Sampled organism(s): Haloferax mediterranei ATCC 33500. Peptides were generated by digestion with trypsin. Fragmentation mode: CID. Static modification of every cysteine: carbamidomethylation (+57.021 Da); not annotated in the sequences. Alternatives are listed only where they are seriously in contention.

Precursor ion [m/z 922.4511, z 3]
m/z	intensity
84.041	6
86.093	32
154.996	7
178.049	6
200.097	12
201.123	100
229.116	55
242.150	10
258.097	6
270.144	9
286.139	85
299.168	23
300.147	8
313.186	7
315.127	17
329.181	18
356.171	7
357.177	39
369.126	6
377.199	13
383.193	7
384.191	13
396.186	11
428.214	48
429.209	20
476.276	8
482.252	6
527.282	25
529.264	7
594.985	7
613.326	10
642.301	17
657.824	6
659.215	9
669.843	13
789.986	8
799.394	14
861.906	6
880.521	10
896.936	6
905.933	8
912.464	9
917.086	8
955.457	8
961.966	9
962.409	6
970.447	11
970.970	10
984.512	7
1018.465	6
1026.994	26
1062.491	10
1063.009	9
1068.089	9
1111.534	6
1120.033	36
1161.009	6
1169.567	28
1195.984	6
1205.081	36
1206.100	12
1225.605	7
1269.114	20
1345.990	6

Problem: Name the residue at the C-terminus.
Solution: Lysine (K).

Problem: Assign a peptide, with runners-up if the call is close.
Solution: DLGAAVDALEEDEVIQNALGEHVTEK (very strong, 99%)

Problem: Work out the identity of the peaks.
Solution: 86.093 -> L/I immonium, 201.123 -> a2, 229.116 -> b2, 242.150 -> internal-IQ, 286.139 -> b3, 299.168 -> internal-NAL, 313.186 -> internal-LGAA, 329.181 -> a4, 357.177 -> b4, 377.199 -> y3, 428.214 -> b5, 476.276 -> y4, 527.282 -> b6, 613.326 -> y5, 642.301 -> b7, 669.843 -> y12++, 799.394 -> y7, 896.936 -> y16-H2O++, 905.933 -> y16++, 912.464 -> y8, 955.457 -> b10, 961.966 -> y17-NH3++, 970.447 -> y17++, 1026.994 -> y18++, 1111.534 -> y20-NH3++, 1120.033 -> y20++, 1169.567 -> y21++, 1205.081 -> y22++, 1225.605 -> y11, 1269.114 -> y24++